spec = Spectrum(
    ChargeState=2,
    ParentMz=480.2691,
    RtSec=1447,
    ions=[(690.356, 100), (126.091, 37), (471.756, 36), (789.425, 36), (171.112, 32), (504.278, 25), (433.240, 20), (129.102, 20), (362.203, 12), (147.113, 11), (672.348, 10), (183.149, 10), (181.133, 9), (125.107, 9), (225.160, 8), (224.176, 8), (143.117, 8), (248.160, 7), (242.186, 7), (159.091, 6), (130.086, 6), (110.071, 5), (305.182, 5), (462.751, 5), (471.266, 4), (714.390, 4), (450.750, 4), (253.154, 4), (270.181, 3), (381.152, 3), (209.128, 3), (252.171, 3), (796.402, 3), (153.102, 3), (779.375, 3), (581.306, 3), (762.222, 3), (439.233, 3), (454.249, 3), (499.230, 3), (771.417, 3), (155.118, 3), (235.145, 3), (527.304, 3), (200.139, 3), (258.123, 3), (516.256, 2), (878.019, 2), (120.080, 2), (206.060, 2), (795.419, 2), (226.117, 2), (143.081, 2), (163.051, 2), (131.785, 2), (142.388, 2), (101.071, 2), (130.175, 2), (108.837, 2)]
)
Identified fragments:
147.113 y1 +K
248.160 y2 +T
305.182 y3 +G
362.203 y4 +G
433.240 y5 +A
504.278 y6 +A
690.356 y7 +W
789.425 y8 +V
171.112 b1 +(ac)-K
270.181 b2 +V
129.102 y1-H2O
130.086 y1-NH3
672.348 y7-H2O
771.417 y8-H2O
252.171 b2-H2O
253.154 b2-NH3
439.233 b3-NH3
581.306 b5-NH3
795.419 b8-H2O
796.402 b8-NH3
143.117 a1
242.186 a2
471.266 prec-H2O²⁺
471.756 prec-NH3²⁺
143.081 int(AA)
258.123 int(WA)
159.091 imm. W
Hits:
1. (ac)-KVWAAGGTK	strong, 90%
Explained intensity: 71% | Bonds covered: 8 of 8 | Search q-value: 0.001

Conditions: The sample derives from Flavobacterium johnsoniae UW101. The proteins had been digested by trypsin. Measured on Orbitrap Fusion Lumos.